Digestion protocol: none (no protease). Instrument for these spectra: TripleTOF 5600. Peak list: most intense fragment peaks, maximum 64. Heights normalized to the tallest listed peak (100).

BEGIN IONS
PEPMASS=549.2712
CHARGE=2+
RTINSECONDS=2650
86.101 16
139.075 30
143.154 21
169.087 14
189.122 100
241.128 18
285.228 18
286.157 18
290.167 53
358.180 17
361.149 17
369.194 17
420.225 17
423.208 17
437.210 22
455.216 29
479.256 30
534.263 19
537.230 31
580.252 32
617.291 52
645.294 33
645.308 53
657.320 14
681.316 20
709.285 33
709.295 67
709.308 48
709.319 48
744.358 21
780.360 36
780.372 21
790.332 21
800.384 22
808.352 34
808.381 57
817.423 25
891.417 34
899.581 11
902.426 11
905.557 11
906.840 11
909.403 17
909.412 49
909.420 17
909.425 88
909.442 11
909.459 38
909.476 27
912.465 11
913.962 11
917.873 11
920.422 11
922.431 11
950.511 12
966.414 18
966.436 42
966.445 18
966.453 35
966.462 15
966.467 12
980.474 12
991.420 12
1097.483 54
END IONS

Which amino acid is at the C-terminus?
It is leucine or isoleucine (L/I).

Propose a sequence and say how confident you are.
{"REM(ox)FEVTGL": "98%"}

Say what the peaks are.
189.122	y_2
709.295	b_5
290.167	y_3
909.412	b_7
966.436	b_8
808.352	b_6
891.417	b_7-H2O
645.294	b_5-CH4SO
580.252	b_4
455.216	b_7++
780.372	a_6